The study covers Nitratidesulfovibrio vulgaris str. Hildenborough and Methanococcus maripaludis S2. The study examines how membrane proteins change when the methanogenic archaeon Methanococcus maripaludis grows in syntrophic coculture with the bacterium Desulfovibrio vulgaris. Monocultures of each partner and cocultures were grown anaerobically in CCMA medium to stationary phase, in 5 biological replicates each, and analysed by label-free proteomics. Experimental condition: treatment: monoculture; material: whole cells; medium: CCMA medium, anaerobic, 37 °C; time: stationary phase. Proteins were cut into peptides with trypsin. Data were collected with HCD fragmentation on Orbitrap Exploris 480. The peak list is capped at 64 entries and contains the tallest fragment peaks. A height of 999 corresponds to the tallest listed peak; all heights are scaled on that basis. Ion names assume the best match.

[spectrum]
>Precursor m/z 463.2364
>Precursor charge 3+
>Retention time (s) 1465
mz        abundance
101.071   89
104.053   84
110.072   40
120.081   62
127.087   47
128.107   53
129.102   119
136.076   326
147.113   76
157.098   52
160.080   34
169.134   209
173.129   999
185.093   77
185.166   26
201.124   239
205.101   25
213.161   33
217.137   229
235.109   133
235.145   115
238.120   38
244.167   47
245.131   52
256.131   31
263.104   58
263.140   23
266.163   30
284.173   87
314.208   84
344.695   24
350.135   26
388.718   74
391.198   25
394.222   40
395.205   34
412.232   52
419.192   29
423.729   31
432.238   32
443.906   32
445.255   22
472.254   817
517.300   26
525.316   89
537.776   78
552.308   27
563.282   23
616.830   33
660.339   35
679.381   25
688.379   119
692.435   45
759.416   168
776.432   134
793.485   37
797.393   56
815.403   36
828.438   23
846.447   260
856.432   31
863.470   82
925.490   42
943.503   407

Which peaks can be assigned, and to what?
- y_1, 147.113
- y_5, 679.381
- y_6, 776.432
- y_6²⁺, 388.718
- y_7, 863.470
- y_7²⁺, 432.238
- y_9²⁺, 563.282
- b_2, 263.140
- y_1-H2O, 129.102
- y_6-NH3, 759.416
- y_7-NH3, 846.447
- y_7-NH3²⁺, 423.729
- b_2-H2O, 245.131
- a_2, 235.145
- DFS internal, 350.135
- immonium Q, 101.071
- immonium F, 120.081
- immonium Y, 136.076

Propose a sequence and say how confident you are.
YVDFSPEQFKK
Probability correct: 0.99
Likely interfering peptide: TVLMPSAYIQHK (3+, m/z 463.25): b_2 201.124, y_2 284.173, b_3 314.208, y_3 412.232, y_4 525.316, y_5 688.379, y_8 943.503